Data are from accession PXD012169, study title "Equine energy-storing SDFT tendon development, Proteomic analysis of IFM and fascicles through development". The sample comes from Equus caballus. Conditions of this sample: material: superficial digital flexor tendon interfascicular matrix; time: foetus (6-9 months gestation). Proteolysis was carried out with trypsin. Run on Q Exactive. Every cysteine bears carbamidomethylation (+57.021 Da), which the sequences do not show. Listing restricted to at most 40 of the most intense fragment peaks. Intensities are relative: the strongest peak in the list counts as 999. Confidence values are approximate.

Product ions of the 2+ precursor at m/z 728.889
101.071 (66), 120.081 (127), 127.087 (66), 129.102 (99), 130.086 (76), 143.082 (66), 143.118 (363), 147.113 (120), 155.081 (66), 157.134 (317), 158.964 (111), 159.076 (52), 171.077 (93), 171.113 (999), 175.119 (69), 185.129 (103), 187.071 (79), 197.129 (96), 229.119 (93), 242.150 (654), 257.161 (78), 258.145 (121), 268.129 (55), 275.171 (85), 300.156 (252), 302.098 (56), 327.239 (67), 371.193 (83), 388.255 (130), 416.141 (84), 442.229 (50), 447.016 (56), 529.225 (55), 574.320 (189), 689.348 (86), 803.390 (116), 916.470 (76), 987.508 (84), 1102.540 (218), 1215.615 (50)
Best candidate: VAAIDALNDGELQK (confident, 99%)
Theoretical neutral mass: 1455.7569 Da | Share of listed intensity explained: 84% | Backbone bonds with an ion: 11 of 13 | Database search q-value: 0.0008 | Stretches of unproven order: V1-A2, G10-E11
Assigned peaks: 147.113 -> y1 | 275.171 -> y2 | 388.255 -> y3 | 574.320 -> y5 | 689.348 -> y6 | 803.390 -> y7 | 916.470 -> y8 | 987.508 -> y9 | 1102.540 -> y10 | 1215.615 -> y11 | 171.113 -> b2 | 242.150 -> b3 | 129.102 -> y1-H2O | 130.086 -> y1-NH3 | 257.161 -> y2-H2O | 258.145 -> y2-NH3 | 143.118 -> a2 | 143.082 -> int. AA | 157.134 -> int. AI-CO | 159.076 -> int. DA-CO | 185.129 -> int. AI | 187.071 -> int. DA | 229.119 -> int. ID | 300.156 -> int. AID | 302.098 -> int. DGE | 371.193 -> int. ELQ | 416.141 -> int. NDGE | 101.071 -> immonium Q